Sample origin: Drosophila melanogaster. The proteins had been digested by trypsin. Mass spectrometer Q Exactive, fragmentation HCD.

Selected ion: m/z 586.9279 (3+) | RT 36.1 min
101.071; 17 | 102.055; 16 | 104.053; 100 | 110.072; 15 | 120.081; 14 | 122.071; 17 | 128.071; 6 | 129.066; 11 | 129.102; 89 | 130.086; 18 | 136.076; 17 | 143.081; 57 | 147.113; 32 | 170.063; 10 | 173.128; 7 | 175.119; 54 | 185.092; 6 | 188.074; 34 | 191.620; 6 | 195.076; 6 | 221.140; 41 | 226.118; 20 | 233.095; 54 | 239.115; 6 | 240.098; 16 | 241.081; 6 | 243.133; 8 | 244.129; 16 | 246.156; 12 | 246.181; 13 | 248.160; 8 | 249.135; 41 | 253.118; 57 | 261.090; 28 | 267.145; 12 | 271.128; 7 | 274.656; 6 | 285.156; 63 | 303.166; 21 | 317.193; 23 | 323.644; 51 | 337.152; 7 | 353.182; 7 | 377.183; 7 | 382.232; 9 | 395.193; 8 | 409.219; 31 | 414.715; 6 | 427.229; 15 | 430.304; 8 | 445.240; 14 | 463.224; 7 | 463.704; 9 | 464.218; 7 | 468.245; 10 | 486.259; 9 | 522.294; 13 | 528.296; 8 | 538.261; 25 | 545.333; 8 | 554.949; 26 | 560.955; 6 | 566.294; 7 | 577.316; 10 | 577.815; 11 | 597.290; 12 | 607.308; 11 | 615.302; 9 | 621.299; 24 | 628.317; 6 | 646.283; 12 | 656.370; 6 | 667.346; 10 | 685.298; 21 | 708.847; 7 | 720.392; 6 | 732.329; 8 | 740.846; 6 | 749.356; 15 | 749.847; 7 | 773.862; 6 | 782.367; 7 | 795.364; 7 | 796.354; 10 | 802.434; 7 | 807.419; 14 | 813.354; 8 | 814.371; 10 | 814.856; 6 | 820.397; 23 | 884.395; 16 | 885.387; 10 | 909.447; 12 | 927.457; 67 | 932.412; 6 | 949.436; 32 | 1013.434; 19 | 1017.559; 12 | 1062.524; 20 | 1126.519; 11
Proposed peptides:
  MEEDKLEAQM(+15.99)EYAR 0.99
Error: +1.0 ppm; Intensity explained: 33%; Cleavages seen: 11 of 13; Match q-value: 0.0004
Fragment ions:
mz,ion
175.119,y1
246.156,y2
409.219,y3
538.261,y4
685.298,y5
813.354,y6
884.395,y7
1013.434,y8
1126.519,y9
749.847,y12(2+)
814.371,y13(2+)
261.090,b2
621.299,y5-64
749.356,y6-64
820.397,y7-64
949.436,y8-64
1062.524,y9-64
740.846,y12-18(2+)
782.367,y13-64(2+)
233.095,a2
486.259,int(EDKL)
101.071,Q immonium
102.055,E immonium
104.053,M immonium
136.076,Y immonium